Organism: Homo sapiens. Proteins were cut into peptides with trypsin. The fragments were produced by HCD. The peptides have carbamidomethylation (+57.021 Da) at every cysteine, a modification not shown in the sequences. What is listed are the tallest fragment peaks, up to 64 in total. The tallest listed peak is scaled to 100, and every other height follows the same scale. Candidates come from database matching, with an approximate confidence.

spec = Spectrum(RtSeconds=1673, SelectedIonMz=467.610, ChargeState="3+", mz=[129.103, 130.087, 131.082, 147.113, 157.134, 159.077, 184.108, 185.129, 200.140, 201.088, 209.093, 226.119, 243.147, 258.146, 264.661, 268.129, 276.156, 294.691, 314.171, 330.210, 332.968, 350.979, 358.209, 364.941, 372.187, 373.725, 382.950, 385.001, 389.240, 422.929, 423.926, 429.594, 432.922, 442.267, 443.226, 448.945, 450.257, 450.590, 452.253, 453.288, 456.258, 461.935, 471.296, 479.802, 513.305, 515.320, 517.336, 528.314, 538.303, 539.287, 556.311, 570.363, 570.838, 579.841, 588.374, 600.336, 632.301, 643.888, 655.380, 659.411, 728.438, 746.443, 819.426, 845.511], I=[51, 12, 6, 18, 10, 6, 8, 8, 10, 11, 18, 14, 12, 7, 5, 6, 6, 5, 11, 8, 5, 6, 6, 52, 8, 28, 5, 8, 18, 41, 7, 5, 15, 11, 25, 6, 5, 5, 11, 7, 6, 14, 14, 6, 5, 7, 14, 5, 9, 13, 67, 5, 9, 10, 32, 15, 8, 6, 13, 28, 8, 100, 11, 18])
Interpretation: NKEALVSAAKLEK [confident]
Modified residues: none
Molecular formula: C61H109N17O20
Calculated mass: 1399.8035 Da
Matched intensity: 71%
Source protein: Coiled-coil domain-containing protein 91 (CCDC91, Q7Z6B0)
Species: Homo sapiens
Measured neutral mass: 1399.808 Da
Residues whose order the peaks leave open: none
Annotation: y1-H2O (129.10); y1-NH3 (130.09); SA-CO internal (131.08); y1 (147.11); AL-CO internal (157.13); SA internal (159.08); AL internal (185.13); AK internal (200.14); EA internal (201.09); b2-NH3 (226.12); b2 (243.15); y2-H2O (258.15); y2 (276.16); y5^2 (294.69); EAL internal (314.17); y6^2 (330.21); SAAK internal (358.21); b3 (372.19); y7^2 (373.73); y3 (389.24); y12^3 (429.59); KEAL internal (442.27); b4 (443.23); precursor-NH3^3 (461.94); y9^2 (479.80); y10^2 (515.32); y4 (517.34); a5 (528.31); b5-H2O (538.30); b5-NH3 (539.29); b5 (556.31); y5-H2O (570.36); y11-H2O^2 (570.84); y11^2 (579.84); y5 (588.37); y12^2 (643.89); b6 (655.38); y6 (659.41); y7-H2O (728.44); y7 (746.44); y8 (845.51)